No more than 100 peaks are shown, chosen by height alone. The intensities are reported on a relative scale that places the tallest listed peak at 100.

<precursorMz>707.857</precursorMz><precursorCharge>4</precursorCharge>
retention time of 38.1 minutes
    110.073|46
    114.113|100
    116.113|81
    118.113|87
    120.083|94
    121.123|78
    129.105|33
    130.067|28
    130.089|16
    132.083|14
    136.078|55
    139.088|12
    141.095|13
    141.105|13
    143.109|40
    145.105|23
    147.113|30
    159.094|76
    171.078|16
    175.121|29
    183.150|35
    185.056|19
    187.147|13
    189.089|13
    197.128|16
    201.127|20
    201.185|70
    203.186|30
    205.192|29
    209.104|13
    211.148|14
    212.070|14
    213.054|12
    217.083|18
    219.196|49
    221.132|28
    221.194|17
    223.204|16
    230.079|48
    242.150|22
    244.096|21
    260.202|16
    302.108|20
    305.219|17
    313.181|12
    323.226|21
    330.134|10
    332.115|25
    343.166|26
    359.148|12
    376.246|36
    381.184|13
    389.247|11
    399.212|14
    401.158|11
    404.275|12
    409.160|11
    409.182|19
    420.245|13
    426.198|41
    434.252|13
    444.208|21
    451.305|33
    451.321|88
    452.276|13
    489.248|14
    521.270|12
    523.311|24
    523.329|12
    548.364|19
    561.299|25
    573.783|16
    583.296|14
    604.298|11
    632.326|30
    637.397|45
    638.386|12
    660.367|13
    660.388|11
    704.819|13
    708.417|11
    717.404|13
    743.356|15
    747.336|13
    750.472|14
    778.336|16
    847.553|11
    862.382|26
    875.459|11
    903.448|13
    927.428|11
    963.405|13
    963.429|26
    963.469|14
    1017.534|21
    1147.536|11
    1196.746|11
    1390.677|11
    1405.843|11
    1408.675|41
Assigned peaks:
- 110.07: H immonium
- 114.11: tag reporter
- 116.11: tag reporter
- 118.11: tag reporter
- 159.09: W immonium
- 376.25: b1
- 451.32: y1
- 523.31: b2
- 573.78: b7(2+)
- 637.40: y2
- 660.37: b3
- 704.82: b9(2+)
- 717.40: b4
- 750.47: y3
- 963.47: y13(2+)
- 1017.53: b6
- 1408.68: b9
Peptide matches:
* (itraq8)-AFHGWNEFDISEDEPLWK(itraq8)	99%
Modified residues: an iTRAQ 8-plex tag on the N-terminus and an iTRAQ 8-plex tag on K18
Molecular formula: C118[13C]14H186N30[15N]2O37
Calculated monoisotopic mass: 2827.4067 Da
Matched intensity: 29%
Bonds covered: 11 of 17
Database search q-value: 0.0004
Source protein: Calcium-transporting ATPase (ATP2C1, A0ABI7ZIJ7)
Location: 90-107
Organism: Felis catus
Precursor neutral mass: 2827.399 Da
Order not shown by the fragments: F8-D9, I10-P15

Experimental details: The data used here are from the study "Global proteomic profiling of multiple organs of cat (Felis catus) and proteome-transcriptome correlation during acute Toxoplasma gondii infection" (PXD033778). The sample is from Felis catus. Conditions of this sample: time: 7 days post-infection. Digestion: trypsin. The mass spectrometer used for acquisition was TripleTOF 5600.